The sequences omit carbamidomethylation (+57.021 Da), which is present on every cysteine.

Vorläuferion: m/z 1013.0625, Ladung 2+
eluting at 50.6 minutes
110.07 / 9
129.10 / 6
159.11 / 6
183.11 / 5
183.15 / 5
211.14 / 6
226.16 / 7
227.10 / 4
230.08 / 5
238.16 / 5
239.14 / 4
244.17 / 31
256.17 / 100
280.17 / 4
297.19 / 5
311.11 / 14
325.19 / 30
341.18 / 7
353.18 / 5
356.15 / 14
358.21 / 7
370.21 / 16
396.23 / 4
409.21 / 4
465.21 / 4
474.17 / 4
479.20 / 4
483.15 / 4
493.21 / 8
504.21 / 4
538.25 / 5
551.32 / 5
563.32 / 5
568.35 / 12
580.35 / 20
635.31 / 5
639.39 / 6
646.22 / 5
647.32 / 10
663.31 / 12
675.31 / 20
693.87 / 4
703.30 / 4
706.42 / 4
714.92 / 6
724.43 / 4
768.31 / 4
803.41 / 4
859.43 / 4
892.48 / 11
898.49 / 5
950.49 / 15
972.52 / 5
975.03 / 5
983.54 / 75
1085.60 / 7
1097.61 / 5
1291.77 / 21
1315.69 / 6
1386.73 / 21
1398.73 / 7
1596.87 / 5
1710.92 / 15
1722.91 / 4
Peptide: VAPEEHPVLLTEAPLNPKA - high
Mass error: +8.0 ppm
Explained intensity: 15%
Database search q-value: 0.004
Residues the ladder does not order: V1-H6, P7-V8, T11-E12, P14-L15, P17-A19
Annotated peaks:
b13 1386.73
b16 1710.92
b6 663.31
imm H 110.07
b10 1085.60
b12 1315.69
y6 639.39
y3-18 297.19
b9 972.52
a6 635.31
b15 1596.87
b13(2+) 693.87
b8 859.43

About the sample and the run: Organism: Homo sapiens. Sample details: strain: SK-MEL-103; material: cells; treatment: bait: FLAG-S-NRAS Q61R; extract: tandem affinity purification (anti-FLAG then S-protein). Peptides were generated by digestion with trypsin. Spectra from Q Exactive, fragmentation method HCD.